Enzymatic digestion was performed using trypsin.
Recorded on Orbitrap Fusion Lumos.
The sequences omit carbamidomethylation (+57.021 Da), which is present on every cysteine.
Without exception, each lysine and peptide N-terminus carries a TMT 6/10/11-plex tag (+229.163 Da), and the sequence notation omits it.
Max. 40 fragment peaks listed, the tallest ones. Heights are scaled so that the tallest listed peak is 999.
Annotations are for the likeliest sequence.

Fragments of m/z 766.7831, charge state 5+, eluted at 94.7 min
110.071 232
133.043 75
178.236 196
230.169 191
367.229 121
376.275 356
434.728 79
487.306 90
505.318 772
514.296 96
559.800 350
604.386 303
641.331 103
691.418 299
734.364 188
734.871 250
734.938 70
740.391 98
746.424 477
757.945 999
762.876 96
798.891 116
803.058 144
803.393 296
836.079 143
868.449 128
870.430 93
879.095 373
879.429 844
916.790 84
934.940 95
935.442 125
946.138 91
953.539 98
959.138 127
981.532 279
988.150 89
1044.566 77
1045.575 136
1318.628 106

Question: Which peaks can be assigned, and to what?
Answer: 376.28 y1+ | 505.32 y2+ | 604.39 y3+ | 691.42 y4+ | 988.15 y26+++ | 367.23 b1+ | 514.30 b2+ | 740.39 b4+ | 868.45 b6+ | 434.73 b6++ | 981.53 b7+ | 559.80 b8++ | 641.33 b9++ | 734.36 b11++ | 762.88 b12++ | 934.94 b16++ | 803.06 b21+++ | 836.08 b22+++ | 879.10 b23+++ | 916.79 b24+++ | 487.31 y2-H2O+ | 953.54 a7+ | 110.07 H immonium | 133.04 C(cam) immonium | 230.17 intact tag | 734.87 b11++ isotope | 803.39 b21+++ isotope | 879.43 b23+++ isotope | 935.44 b16++ isotope

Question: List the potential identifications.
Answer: HFPEAGIHYADGATGDGRPLDVELSGSCSVEK - very high, 99%

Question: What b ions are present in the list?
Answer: b1, b2, b4, b6, b7, b8, b9, b11, b12, b16, b21, b22, b23 and b24.

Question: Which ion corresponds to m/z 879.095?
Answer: That's b23+++ at m/z 879.095, in other words the first 23 residues (HFPEAGIHYADGATGDGRPLDVE), charge 3+.